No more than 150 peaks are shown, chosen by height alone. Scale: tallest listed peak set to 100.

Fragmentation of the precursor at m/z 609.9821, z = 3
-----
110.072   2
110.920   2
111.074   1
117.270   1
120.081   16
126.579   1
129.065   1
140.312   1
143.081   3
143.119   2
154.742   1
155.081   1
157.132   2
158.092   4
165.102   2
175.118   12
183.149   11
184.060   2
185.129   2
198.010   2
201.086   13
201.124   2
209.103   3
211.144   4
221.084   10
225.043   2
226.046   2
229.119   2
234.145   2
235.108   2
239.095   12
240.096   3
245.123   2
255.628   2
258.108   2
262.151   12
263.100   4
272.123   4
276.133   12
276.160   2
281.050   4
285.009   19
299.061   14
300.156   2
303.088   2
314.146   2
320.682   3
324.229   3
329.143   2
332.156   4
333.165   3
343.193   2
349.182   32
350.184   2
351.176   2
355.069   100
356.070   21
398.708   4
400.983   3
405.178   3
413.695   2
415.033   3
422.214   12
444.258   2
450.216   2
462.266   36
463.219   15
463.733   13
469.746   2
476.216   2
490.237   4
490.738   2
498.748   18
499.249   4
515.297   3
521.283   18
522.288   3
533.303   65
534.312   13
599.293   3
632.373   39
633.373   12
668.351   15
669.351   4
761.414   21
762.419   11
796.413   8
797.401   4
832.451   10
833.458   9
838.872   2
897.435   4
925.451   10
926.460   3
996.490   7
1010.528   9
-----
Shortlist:
1. NVHAVFQEAAEVALSSR (confidence 0.99)
PTMs: none; Formula: C79H126N24O26; Precursor mass error: -1.7 ppm; Share of listed intensity explained: 62%; From protein: Rho-related GTP-binding protein RhoD (RHOD, O00212); Organism: Homo sapiens; Measured neutral mass: 1826.924 Da
Labelled peaks:
m/z 175.12: y1
m/z 262.15: y2
m/z 349.18: y3
m/z 462.27: y4
m/z 533.30: y5
m/z 632.37: y6
m/z 761.41: y7
m/z 832.45: y8
m/z 351.18: b3
m/z 422.21: b4
m/z 521.28: b5
m/z 668.35: b6
m/z 796.41: b7
m/z 398.71: b7 2+
m/z 925.45: b8
m/z 996.49: b9
m/z 498.75: b9 2+
m/z 158.09: y1-NH3
m/z 245.12: y2-NH3
m/z 332.16: y3-NH3
m/z 444.26: y4-H2O
m/z 515.30: y5-H2O
m/z 333.17: b3-H2O
m/z 490.24: b9-NH3 2+
m/z 143.08: internal AA
m/z 157.13: internal AL-CO
m/z 185.13: internal AL
m/z 201.09: internal EA
m/z 201.12: internal LS
m/z 209.10: internal HA
m/z 229.12: internal EV
m/z 240.10: internal QE-H2O
m/z 258.11: internal QE
m/z 272.12: internal EAA
m/z 276.13: internal FQ
m/z 300.16: internal AEV
m/z 329.14: internal QEA
m/z 405.18: internal FQE
m/z 476.22: internal FQEA
m/z 110.07: imm(H)
m/z 120.08: imm(F)
m/z 350.18: y3 isotope
m/z 490.74: b9-NH3 2+ isotope
m/z 499.25: b9 2+ isotope
m/z 522.29: b5 isotope
m/z 534.31: y5 isotope
m/z 633.37: y6 isotope
m/z 669.35: b6 isotope
m/z 762.42: y7 isotope
m/z 833.46: y8 isotope
m/z 926.46: b8 isotope

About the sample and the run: The sample was prepared from Homo sapiens. Precursor fragmentation: HCD.